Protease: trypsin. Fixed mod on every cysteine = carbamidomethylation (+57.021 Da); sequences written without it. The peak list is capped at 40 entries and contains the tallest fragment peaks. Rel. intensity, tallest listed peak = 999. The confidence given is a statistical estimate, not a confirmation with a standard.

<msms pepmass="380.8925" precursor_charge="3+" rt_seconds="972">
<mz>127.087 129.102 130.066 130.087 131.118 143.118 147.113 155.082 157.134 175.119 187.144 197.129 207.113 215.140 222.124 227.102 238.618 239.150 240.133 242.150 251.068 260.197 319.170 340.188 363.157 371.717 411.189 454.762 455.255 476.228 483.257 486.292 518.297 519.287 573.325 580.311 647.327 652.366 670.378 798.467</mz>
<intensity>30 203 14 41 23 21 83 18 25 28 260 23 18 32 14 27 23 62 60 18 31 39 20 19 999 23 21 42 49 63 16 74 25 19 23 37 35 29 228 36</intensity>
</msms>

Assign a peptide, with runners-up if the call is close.
* TLQKPSPELK, 99%

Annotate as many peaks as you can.
y1 = 147.113 | y2 = 260.197 | y4 = 486.292 | y5 = 573.325 | y6 = 670.378 | y7 = 798.467 | b2 = 215.140 | y1-H2O = 129.102 | y1-NH3 = 130.087 | y6-H2O = 652.366 | y8-H2O^2 = 454.762 | y8-NH3^2 = 455.255 | b2-H2O = 197.129 | a2 = 187.144 | int(PEL) = 340.188 | int(PSPE) = 411.189

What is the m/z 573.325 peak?
The identity of the m/z 573.325 peak is y5: the last 5 residues (SPELK), charge 1+.